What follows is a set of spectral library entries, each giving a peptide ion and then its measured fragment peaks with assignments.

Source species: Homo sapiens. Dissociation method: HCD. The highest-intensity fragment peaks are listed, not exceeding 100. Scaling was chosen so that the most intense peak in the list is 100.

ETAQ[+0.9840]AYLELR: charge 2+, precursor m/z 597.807
129.102 39
130.086 14
136.075 9 imm(Y)
140.070 9
147.113 26
157.108 4 y1-H2O
167.081 3
169.060 3
169.097 4
173.092 9 TA internal
175.118 9 y1
185.092 17
186.087 4
186.123 14
195.075 3
199.108 2
201.086 29
203.103 18 a2
213.087 29 b2-H2O
213.123 3
231.098 17 b2
232.140 18
238.119 17
266.113 12
271.151 3
272.124 16
272.171 4
276.133 4
278.153 11
284.123 29 b3-H2O
302.134 13 b3
312.155 3
333.190 3
335.174 18
357.069 5
359.066 3
360.235 12
382.721 19 y6²⁺
395.159 2
413.166 29 b4-H2O
417.256 83 y3
429.256 3
431.176 8 b4
438.240 9 y7-H2O²⁺
447.244 10 y7²⁺
457.251 13
459.232 11
463.232 5
466.197 3
466.277 28
482.763 40 y8²⁺
484.203 31 b5-H2O
502.214 8 b5
510.284 3
513.289 22
518.220 4
530.340 62 y4
533.291 17 y9²⁺
535.942 3
541.802 17
560.293 3
576.321 3
579.799 14
580.192 3
588.803 96 parent-H2O²⁺
604.318 23
640.306 3
646.351 4
647.263 9 b6-H2O
676.383 4 y5-NH3
692.367 22
693.403 100 y5
704.380 9
707.244 4
715.350 5
732.377 25
738.357 4
746.441 4 y6-H2O
747.426 3
748.394 13
754.886 4
764.439 92 y6
775.393 3
803.412 11
832.448 11
860.432 16
862.426 15
875.470 4 y7-H2O
893.481 54 y7
900.429 4
905.487 3
917.460 36
964.520 68 y8
1009.497 18
1010.481 4
1020.497 16 b9
1038.511 4
1048.504 26
1066.500 4
1211.079 3
Chance of being right: 0.99

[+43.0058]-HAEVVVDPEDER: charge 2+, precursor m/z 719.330
181.072 24 b1
181.108 4
191.166 8
199.071 3
207.088 2
209.103 18
217.082 2
219.162 6
224.113 2 a2
235.082 2
241.082 4
252.109 18 b2
258.107 7
276.224 17
304.161 30 y2
320.136 5
336.130 7
338.143 8
345.142 2
353.157 2 a3
364.124 27
381.151 29 b3
384.153 4
419.194 4
428.225 4
435.199 4
437.215 11
448.274 3
452.228 4 a4
463.192 30
480.218 25 b4
497.230 3
536.282 9
541.310 6
562.259 9
579.288 14 b5
645.282 99 y5
659.349 5
659.848 11
663.769 7
664.770 8
675.272 14
676.388 24
678.368 4
686.849 5
687.336 4
688.338 9
688.827 6
689.316 13
691.343 10
691.844 100
693.291 2
697.346 4
697.829 46
702.366 16
706.365 6
709.859 4
710.346 6
710.823 7 parent-NH3²⁺
711.313 6
750.374 10
756.899 2
760.307 17 y6
776.367 5
793.391 2
812.338 4
814.349 2
817.384 7
841.882 3
859.377 32 y7
899.536 3
911.402 2
946.427 6
958.445 46 y8
983.953 10
1000.448 2
1040.464 2
1057.514 29 y9
1075.469 10
1076.487 5
1104.503 2
1105.449 2
1141.494 3
1143.489 2
1144.518 4
1145.499 4
1162.523 5
1186.556 25 y10
1200.538 4
1218.530 4
1238.560 2
1257.593 28 y11
1263.563 3
1274.539 5
1287.620 4
1288.601 5
1290.575 4
1291.552 10
1300.599 4
1313.623 4
Chance of being right: 0.99

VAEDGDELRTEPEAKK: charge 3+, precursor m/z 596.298
120.081 2
129.102 44 y1-H2O
130.086 10 y1-NH3
143.118 63 a2
147.113 18 y1
148.097 29
158.081 2
158.092 8
171.113 55 b2
173.092 6 AE-CO internal
175.119 4
176.092 5
186.087 11
200.139 10 AK internal
201.087 7 AE internal
203.102 2
218.149 6
226.082 2
227.067 4 ED-H2O internal
227.102 6 EP internal
228.134 4
243.108 5
245.076 2 ED internal
275.207 9 y2
286.672 2 y5²⁺
290.134 11
298.138 5 PEA internal
300.154 4 b3
346.245 11 y3
356.070 4
357.069 5
358.067 2
361.171 5
362.182 2
390.175 2
399.116 2
426.234 8 PEAK internal
444.236 4
484.217 2
501.243 2
510.253 4
512.247 2
529.272 31
533.927 2
536.312 2 y9²⁺
572.341 21 y5
589.279 4
600.832 13 y10²⁺
622.813 4
623.307 2
630.319 25
658.348 2 y11²⁺
677.849 2 y12-H2O²⁺
680.324 5
686.856 35 y12²⁺
708.095 2
735.369 4 y13-H2O²⁺
735.853 6 y13-NH3²⁺
736.341 5
744.368 48 y13²⁺
746.354 2
771.355 4
777.385 13
780.357 10
799.885 25 y14-H2O²⁺
808.890 100 y14²⁺
812.430 2
826.396 2
826.905 2
834.407 44
835.906 8
844.409 91 y15²⁺
855.418 2
905.444 42
915.432 6
916.396 4
948.412 4
950.400 2
973.462 4
999.466 2
1002.472 4
1019.487 51
1027.450 6
1029.474 2
1030.459 2
1045.441 12
1071.628 2
1098.494 5
1114.505 2
1116.479 10
1142.506 4
1213.534 4
1226.586 2
1271.534 10
1273.531 2
1324.562 2
1342.575 21
1413.602 6
1470.675 2
1541.716 3
Chance of being right: 0.99

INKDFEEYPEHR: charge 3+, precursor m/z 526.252
110.071 6 imm(H)
120.081 10 imm(F)
129.102 37
130.086 3
136.076 72 imm(Y)
143.081 3
147.113 9
158.092 3 y1-NH3
175.119 29 y1
183.113 6
184.108 4
195.112 4
198.123 3
199.107 5 PE-CO internal
209.092 6 PE-H2O internal
211.108 5 b2-NH3
212.103 7
215.139 3
220.755 2
222.124 3
225.135 2
226.118 8
226.155 4
227.102 3 PE internal
228.134 4 b2
235.107 4 DF-CO internal
240.134 12
243.144 7 NK internal
244.129 5 KD internal
244.165 16
258.144 3
259.092 4 EE internal
263.103 4 DF internal
265.118 3
267.108 3 EH internal
269.640 32 y4²⁺
278.124 3
283.140 18
294.166 2 y2-H2O
295.151 6 y2-NH3
303.178 3
304.161 2
312.178 41 y2
315.202 11
341.145 5
351.169 5 y5²⁺
358.172 5 NKD internal
369.139 3
369.176 5
392.144 5 DFE internal
419.241 3
429.245 2
441.219 13 y3
452.243 3
460.759 5
471.253 3 b4
508.284 3
509.271 6
516.271 5
521.245 8 y4-NH3
532.325 3
534.325 3
538.272 100 y4
602.323 3
631.270 3
634.279 3
649.283 7
661.362 4
662.370 5
663.371 7
701.335 20 y5
745.359 4
747.359 5 b6
763.327 7
773.400 3
774.396 5
788.401 5
791.414 11
792.413 19
801.445 2
808.389 3
830.380 13 y6
834.365 4
876.404 5 b7
959.412 4 y7
1106.489 12 y8
1221.513 11 y9
1222.497 6
1387.640 3
Chance of being right: 0.99

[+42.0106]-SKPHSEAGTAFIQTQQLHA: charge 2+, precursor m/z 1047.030
207.537 1
226.119 2
227.114 14 y2
231.647 2
235.119 3
249.138 1
306.047 2
312.048 2
330.058 2
340.200 3 y3
343.208 3
373.213 2
390.693 2
407.035 2
458.237 2
492.259 3 b4
579.287 2 b5
615.824 3
662.330 2
697.368 3 y6
708.336 3 b6
755.404 2
758.384 14
808.399 2 y7-NH3
825.425 2 y7
909.445 3 y17-H2O²⁺
918.453 19 y17²⁺
938.511 3 y8
976.448 100
982.509 2 y18²⁺
983.008 3 y18²⁺ iso1
983.549 4
989.004 2
993.472 6
1002.424 55
1002.991 3
1011.500 4
1029.512 3
1038.019 9 parent-H2O²⁺
1038.524 12 parent-NH3²⁺
1061.498 2
1119.511 3
1229.556 2
1247.594 2
1314.702 7 y12
1315.636 2
1316.637 2
1317.639 8
1385.714 3 y13
1396.692 3 b13
1417.713 2
1465.859 2
1514.772 3 y14
1540.696 5
1541.770 2
1601.798 8 y15
1866.951 4 b17
1927.074 3
Chance of being right: 0.99